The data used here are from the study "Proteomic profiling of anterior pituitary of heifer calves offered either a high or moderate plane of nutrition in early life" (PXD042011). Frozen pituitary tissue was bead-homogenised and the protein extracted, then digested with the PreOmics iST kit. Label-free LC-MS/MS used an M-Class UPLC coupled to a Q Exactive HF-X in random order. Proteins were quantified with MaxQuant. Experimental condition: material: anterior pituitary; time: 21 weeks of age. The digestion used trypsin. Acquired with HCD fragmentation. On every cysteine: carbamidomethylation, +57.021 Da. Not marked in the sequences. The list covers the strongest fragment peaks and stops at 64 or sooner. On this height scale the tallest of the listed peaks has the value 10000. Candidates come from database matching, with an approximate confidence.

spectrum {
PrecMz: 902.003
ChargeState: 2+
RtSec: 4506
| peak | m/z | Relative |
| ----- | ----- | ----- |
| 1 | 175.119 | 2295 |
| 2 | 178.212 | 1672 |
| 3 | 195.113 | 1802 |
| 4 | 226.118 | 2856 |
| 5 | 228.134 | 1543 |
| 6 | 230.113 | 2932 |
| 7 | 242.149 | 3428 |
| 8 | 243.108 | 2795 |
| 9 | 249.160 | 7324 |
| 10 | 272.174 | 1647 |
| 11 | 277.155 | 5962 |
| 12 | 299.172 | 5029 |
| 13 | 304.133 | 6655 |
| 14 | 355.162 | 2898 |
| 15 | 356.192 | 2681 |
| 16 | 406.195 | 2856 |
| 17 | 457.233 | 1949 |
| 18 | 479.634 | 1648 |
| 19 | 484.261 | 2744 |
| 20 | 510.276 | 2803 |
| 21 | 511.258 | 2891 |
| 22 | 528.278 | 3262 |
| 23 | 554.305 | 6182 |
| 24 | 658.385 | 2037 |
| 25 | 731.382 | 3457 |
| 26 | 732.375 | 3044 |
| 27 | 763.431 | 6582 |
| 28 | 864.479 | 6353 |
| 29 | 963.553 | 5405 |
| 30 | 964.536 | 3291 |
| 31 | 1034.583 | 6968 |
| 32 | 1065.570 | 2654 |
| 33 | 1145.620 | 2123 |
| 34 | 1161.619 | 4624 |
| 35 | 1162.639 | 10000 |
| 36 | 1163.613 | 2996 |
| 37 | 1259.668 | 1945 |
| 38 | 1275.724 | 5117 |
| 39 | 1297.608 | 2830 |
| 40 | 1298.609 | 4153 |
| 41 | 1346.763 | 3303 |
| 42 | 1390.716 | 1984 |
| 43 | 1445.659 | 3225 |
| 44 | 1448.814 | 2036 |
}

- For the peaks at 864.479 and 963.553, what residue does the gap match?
  The distance between the peaks is 99.074, which fits the residue mass of valine (V), 99.068.

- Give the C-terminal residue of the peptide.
  Lysine, i.e. K.

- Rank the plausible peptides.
  LNQTALQAVTPITSFAK, 0.99

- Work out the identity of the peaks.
  y11 1162.64, y10 1034.58, y7 763.43, y8 864.48, y9 963.55, y12 1275.72, int(QAV) 299.17, y13 1346.76, b5 528.28, b3 356.19, y11-NH3 1145.62, b2 228.13

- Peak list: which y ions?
  y7, y8, y9, y10, y11, y12 and y13.

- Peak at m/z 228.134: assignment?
  The signal at m/z 228.134 is annotated b2: the first 2 residues (LN), charge 1+.